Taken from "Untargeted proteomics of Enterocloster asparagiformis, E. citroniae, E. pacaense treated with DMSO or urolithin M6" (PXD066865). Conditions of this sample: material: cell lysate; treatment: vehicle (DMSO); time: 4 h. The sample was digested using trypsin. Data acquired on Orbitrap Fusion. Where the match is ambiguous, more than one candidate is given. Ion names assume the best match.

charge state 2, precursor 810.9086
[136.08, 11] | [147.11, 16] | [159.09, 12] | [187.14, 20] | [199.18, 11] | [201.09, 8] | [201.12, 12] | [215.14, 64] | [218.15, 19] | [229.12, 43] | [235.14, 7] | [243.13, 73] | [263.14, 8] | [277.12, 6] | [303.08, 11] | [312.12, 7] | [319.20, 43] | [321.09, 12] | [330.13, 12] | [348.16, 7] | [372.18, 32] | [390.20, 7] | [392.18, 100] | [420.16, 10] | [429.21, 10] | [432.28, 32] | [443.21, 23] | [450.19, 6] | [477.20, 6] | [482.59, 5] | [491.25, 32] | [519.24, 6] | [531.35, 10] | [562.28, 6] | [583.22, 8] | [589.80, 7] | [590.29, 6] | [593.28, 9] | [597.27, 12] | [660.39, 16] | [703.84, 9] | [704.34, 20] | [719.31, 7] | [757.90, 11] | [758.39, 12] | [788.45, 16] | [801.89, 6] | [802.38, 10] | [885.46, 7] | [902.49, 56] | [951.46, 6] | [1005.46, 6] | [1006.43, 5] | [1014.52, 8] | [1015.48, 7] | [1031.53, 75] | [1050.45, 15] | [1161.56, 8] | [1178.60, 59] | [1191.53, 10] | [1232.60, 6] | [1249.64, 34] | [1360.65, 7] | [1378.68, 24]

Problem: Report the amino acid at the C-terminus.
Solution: Lysine [K].

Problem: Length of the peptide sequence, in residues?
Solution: Residues: 14.

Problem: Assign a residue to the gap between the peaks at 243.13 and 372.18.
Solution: The step is 129.05; glutamate (E) has residue mass 129.04 and matches it.

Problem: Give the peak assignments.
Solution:
147.11,y1 +K
218.15,y2 +A
319.20,y3 +T
432.28,y4 +L
531.35,y5 +V
660.39,y6 +E
788.45,y7 +Q
902.49,y8 +N
1031.53,y9 +E
1178.60,y10 +F
589.80,y10^2
1249.64,y11 +A
1378.68,y12 +E
243.13,b2 +LE
372.18,b3 +E
443.21,b4 +A
201.12,y2-NH3
885.46,y8-NH3
1232.60,y11-NH3
215.14,a2
201.09,internal-EA
229.12,internal-EV
277.12,internal-FE
312.12,internal-EEA-H2O
330.13,internal-EEA
348.16,internal-EAF
477.20,internal-EEAF

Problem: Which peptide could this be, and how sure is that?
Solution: LEEAFENQEVLTAK
Confidence: 99%

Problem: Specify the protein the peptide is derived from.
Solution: 4-hydroxy-3-methylbut-2-enyl diphosphate reductase (ispH, A0A3E2VFB0, Enterocloster citroniae), residues 391 to 404; the same sequence is also encoded elsewhere (other genes: 2).

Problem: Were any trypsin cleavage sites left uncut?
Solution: No missed sites.

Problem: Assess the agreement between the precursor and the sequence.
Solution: Against the calculated m/z of 810.9094, the error is -1.0 ppm.